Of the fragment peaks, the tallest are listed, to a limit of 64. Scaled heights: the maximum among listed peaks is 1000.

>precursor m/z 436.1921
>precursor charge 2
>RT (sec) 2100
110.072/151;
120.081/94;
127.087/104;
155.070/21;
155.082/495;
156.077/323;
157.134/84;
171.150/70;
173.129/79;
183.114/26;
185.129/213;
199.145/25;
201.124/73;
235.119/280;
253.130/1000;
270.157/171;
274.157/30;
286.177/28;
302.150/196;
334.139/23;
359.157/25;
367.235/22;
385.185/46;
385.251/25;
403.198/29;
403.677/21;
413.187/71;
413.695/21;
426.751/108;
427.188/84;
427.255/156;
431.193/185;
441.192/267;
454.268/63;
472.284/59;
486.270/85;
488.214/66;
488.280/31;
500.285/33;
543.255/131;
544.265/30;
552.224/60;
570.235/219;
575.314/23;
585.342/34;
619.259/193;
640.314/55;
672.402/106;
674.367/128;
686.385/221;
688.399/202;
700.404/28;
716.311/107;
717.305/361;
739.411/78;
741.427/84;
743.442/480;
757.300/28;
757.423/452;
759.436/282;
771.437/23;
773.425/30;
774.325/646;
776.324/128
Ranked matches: {"PGFEGMPH": 0.99}
Modified residues: none
Molecular formula: C39H54N10O11S
Bonds covered: 7 of 7
Source protein: Ameloblastin (AMBN, Q9NP70)
Residues: 287-294
Organism: Homo sapiens
Order taken from the database: none
Annotated peaks: imm(H) 110.072, imm(F) 120.081, a2 127.087, b2 155.082, y1 156.077, y2-H2O 235.119, y2 253.130, a3 274.157, b3 302.150, int. GFE 334.139, y6(2+) 359.157, a4 403.198, b4-H2O 413.187, parent-H2O(2+) 427.188, b4 431.193, y4 441.192, b5 488.214, y5-H2O 552.224, y5 570.235, b6 619.259, b7 716.311, y6 717.305, y7 774.325

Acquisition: Taxonomy: Homo sapiens. The technique used to fragment the peptides was HCD.